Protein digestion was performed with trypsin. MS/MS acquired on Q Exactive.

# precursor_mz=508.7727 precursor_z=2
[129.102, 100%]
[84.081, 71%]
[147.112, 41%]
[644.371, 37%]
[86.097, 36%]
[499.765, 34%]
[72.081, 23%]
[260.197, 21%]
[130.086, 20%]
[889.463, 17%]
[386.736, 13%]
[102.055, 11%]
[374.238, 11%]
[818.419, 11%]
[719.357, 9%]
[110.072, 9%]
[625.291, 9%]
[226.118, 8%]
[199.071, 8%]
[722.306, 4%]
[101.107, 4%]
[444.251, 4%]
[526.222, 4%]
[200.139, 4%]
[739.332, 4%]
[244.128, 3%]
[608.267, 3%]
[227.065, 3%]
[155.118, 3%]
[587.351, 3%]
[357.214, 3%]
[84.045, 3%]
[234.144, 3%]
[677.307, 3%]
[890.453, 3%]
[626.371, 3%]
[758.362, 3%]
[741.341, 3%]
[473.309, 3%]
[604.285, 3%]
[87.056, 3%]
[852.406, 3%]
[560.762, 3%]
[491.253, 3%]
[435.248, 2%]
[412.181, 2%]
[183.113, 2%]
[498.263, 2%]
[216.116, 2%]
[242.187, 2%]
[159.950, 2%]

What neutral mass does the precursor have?
(m/z − 1.00728) × 2 = 1015.531 Da.

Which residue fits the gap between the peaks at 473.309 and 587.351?
With a residue mass of 114.043, asparagine (N) matches the gap of 114.042.

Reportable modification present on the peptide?
No, nothing to report.

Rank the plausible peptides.
EDKGNVNLK [99%]

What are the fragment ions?
* 147.112 = y(1)
* 260.197 = y(2)
* 374.238 = y(3)
* 473.309 = y(4)
* 587.351 = y(5)
* 644.371 = y(6)
* 386.736 = y(7)++
* 444.251 = y(8)++
* 129.102 = y(1)-H2O
* 130.086 = y(1)-NH3
* 242.187 = y(2)-H2O
* 357.214 = y(3)-NH3
* 435.248 = y(8)-H2O++
* 227.065 = b(2)-H2O
* 412.181 = b(4)-H2O
* 526.222 = b(5)-H2O
* 625.291 = b(6)-H2O
* 739.332 = b(7)-H2O
* 102.055 = a(1)
* 499.765 = parent-H2O++
* 244.128 = int(DK)
* 72.081 = immonium V
* 84.045 = immonium E-H2O
* 84.081 = immonium K-NH3
* 86.097 = immonium L/I
* 87.056 = immonium N
* 101.107 = immonium K